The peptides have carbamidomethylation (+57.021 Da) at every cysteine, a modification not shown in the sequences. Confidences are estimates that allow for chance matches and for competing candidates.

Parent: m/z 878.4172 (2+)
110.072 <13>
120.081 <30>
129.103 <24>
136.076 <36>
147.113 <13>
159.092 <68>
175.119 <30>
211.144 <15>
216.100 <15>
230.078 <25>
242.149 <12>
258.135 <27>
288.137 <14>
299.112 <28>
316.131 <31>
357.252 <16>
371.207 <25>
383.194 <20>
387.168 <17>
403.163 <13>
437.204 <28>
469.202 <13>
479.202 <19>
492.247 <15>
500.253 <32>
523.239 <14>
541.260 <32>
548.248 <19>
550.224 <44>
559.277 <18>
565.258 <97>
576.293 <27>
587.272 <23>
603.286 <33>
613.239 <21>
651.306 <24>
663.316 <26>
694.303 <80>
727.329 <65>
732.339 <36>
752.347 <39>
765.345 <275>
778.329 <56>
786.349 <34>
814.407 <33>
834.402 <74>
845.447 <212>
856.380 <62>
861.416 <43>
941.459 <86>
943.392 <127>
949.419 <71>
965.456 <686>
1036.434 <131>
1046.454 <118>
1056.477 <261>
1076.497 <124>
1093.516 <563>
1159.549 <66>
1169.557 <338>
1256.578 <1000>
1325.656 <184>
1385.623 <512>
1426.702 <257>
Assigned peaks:
y1 175.119
y3 437.204
y4 565.258
y5 694.303
y6 765.345
y8 965.456
y9 1093.516
y10 1256.578
y11 1385.623
y12^2+ 786.349
b3 371.207
b4 500.253
b5 663.316
y9-NH3 1076.497
internal QS 216.100
internal WE-CO 288.137
internal WE 316.131
internal AWE 387.168
internal YQSL 492.247
imm Y 136.076
imm W 159.092
Proposed peptide: LAWEYQSLAEQMMR
Est. probability: 99%
Other candidates: none in contention
Modified residues: none
Elemental formula: C77H118N20O23S2
Precursor mass error: +4.5 ppm
Share of listed intensity explained: 57%
Bond coverage: 10 of 13
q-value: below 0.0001
Apparently also in the isolation window: DNVTGVILSEFTGCSR/2 at m/z 877.92, with b2 230.078, y4 479.202, y8 943.392, y9 1056.477, y10 1169.557, y12 1325.656, y13 1426.702

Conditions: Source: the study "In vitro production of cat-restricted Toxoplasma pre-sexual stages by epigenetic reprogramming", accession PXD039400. The study's record names Homo sapiens and Toxoplasma gondii RH. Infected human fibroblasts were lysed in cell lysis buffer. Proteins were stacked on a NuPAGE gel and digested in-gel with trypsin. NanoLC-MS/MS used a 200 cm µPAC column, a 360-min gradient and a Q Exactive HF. The sample: strain: RH AP2XII-1 mAID / AP2XI-2 mAID; material: infected human foreskin fibroblast cells; genotype: AP2XII-1 and AP2XI-2 conditional double knockdown (auxin-inducible degron); treatment: indole-3-acetic acid (AP2 depletion); time: 48 h; medium: DMEM with 10% fetal bovine serum. Protein cleavage by trypsin. Spectra from Q Exactive HF.